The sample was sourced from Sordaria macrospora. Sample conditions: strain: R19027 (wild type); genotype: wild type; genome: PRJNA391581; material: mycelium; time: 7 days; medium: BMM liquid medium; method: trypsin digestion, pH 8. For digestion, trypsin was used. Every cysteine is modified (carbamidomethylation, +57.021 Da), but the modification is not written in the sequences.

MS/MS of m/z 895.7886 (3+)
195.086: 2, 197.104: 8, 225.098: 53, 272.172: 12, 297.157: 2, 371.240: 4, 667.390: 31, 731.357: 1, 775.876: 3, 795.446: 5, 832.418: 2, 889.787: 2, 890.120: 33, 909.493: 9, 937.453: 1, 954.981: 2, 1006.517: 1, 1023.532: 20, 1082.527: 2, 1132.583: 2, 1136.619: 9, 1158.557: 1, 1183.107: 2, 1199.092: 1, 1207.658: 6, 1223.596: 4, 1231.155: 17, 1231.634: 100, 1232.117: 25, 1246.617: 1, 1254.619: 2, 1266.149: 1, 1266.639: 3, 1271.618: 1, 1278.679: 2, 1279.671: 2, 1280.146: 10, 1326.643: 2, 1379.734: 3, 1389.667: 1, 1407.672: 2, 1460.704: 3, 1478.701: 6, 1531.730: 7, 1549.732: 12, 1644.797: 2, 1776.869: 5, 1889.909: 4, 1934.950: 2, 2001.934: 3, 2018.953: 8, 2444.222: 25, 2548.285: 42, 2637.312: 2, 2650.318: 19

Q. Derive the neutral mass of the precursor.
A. Using (m/z − 1.00728) × 3, the mass is 2684.344 Da.

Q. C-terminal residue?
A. The residue is arginine (R).

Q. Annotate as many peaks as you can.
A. 272.172 y2; 371.240 y3; 667.390 y6; 795.446 y7; 909.493 y8; 1023.532 y9; 1136.619 y10; 1207.658 y11; 1278.679 y12; 1379.734 y13; 1934.950 y19; 2548.285 y25; 225.098 b2; 1006.517 b10; 1407.672 b14; 1478.701 b15; 1549.732 b16; 1776.869 b18; 2018.953 b20; 2444.222 y24-NH3; 1266.149 y25-NH3(2+); 1389.667 b14-H2O; 1460.704 b15-H2O; 1531.730 b16-H2O; 1644.797 b17-H2O; 937.453 b19-NH3(2+); 2001.934 b20-NH3; 1199.092 b24-NH3(2+); 197.104 a2; 889.787 parent-H2O(3+); 890.120 parent-NH3(3+); 297.157 internal QPA

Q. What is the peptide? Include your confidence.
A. HSPTATRPSANGETAALNNQPAQVPR
How sure: 0.99